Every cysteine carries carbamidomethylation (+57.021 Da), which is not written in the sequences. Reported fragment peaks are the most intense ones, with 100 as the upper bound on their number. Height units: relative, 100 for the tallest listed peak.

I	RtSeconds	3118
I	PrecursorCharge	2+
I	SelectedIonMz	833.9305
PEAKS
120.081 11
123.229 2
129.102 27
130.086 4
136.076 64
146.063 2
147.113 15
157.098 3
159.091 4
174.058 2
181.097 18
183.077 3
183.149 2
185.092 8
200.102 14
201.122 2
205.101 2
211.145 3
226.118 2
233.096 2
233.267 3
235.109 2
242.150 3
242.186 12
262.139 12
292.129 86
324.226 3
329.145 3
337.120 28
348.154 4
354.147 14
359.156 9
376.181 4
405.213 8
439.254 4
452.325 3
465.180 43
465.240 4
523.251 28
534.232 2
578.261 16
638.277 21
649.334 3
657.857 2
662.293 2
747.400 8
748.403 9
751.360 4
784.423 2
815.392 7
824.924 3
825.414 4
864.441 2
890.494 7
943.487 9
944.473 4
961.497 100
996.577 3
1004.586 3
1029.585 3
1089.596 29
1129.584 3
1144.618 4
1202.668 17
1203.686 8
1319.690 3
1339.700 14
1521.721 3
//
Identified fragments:
120.081	Imm-F
129.102	y1-H2O
130.086	y1-NH3
136.076	Imm-Y
146.063	a1
147.113	y1
174.058	b1
183.149	internal-PL-CO
211.145	internal-PL
242.150	internal-QL
242.186	internal-LK
262.139	y2
292.129	internal-YQ
324.226	internal-PLI
337.120	b2
359.156	y3-NH3
376.181	y3
405.213	internal-YQL
439.254	internal-PLID
452.325	internal-LKPL
465.180	b3
523.251	y4
578.261	b4
638.277	y5
747.400	y12^2
751.360	y6
824.924	p-H2O^2
825.414	p-NH3^2
864.441	y7
943.487	y8-H2O
944.473	y8-NH3
961.497	y8
1029.585	b8
1089.596	y9
1144.618	b9
1202.668	y10
Putative peptide: (+42.01)-MYQLKPLIDFNDK (99%)
Modified residues: acetylation on the N-terminus | Theoretical neutral mass: 1665.8436 Da | Error: +1.7 ppm | Intensity explained: 79% | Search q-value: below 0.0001 | Observed mass: 1665.846 Da

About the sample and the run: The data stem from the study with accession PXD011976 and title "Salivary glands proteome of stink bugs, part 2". The sample under study is from Nezara viridula. Sample conditions: material: salivary glands; sex and stage: mature female; extract: soluble protein extract, trypsin digest. Protease: trypsin. Acquired on Q Exactive Plus.